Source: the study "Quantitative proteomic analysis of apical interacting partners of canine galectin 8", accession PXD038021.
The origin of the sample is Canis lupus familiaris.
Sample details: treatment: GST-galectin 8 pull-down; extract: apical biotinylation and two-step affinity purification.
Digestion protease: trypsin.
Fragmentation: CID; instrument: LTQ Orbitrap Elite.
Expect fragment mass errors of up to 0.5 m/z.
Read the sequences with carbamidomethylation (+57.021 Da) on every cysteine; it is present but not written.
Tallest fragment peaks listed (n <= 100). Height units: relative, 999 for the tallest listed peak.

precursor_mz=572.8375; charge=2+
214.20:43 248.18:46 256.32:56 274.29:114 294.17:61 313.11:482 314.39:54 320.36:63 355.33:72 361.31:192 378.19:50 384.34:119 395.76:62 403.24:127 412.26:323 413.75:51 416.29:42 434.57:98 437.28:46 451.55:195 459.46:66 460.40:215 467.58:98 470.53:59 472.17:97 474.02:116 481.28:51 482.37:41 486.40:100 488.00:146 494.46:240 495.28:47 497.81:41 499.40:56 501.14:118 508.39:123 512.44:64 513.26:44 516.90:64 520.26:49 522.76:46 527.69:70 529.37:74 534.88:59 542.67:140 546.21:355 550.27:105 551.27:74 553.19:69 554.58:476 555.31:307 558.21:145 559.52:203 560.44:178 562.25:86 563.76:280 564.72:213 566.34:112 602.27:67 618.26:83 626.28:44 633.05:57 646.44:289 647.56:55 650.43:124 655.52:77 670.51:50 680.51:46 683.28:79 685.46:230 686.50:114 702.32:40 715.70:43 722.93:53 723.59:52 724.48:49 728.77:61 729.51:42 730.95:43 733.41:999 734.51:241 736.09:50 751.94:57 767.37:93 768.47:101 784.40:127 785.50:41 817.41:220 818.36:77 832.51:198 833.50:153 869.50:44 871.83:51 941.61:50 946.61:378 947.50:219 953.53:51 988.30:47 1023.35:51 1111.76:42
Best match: VVNVSSVVSVR - near certain, 99%
Formula: C49H89N15O16
Precursor error: -0.6 ppm
Intensity explained: 43%
Bond coverage: 8 of 10
Measured neutral mass: 1143.660 Da
Stretches of unproven order: V10-R11
Explained peaks: {"y2-H2O": 256.32, "y2": 274.29, "b3": 313.11, "y3": 361.31, "a4": 384.34, "b4": 412.26, "y4": 460.40, "y9++": 474.02, "b5-H2O": 481.28, "b5": 499.40, "y5": 559.52, "p-H2O++": 563.76, "y6": 646.44, "y6 13C": 647.56, "b7": 685.46, "b7 13C": 686.50, "y7": 733.41, "y7 13C": 734.51, "b8": 784.40, "b8 13C": 785.50, "y8": 832.51, "y9": 946.61, "y9 13C": 947.50, "b10-NH3": 953.53}